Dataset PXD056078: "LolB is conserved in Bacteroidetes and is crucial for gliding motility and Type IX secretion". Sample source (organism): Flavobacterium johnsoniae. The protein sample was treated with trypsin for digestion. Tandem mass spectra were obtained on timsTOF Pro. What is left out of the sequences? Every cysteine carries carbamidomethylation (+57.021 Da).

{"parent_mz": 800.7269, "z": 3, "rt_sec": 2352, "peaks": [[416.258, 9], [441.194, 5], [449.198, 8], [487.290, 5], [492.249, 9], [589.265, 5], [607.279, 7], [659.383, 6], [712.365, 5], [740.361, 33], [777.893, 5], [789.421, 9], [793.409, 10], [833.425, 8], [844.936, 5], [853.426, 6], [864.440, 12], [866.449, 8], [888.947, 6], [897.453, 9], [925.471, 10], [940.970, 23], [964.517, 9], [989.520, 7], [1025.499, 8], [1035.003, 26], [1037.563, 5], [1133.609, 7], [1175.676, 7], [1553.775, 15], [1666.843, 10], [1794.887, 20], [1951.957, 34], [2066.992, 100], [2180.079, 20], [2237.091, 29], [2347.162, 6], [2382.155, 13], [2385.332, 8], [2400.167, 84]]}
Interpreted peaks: 416.258 is y3, 449.198 is b4, 487.290 is y4, 589.265 is b6-H2O, 607.279 is b6, 659.383 is y6, 833.425 is y14++, 888.947 is y15-NH3++, 897.453 is y15++, 940.970 is y16++, 1025.499 is y18-NH3++, 1951.957 is y17, 2066.992 is y18, 2180.079 is y19, 2237.091 is y20, 2400.167 is p
Shortlist:
  YGIDASQLTEEEYNKATAQLR [0.99]
PTMs: none | Formula: C103H162N28O38 | Mass error: -0.7 ppm | Backbone bonds with an ion: 10 of 20 | From protein: DUF2723 domain-containing protein (SAMN05444388_101302, A0A1M6RAS5) | Protein positions: 439-459 | Precursor neutral mass: 2399.159 Da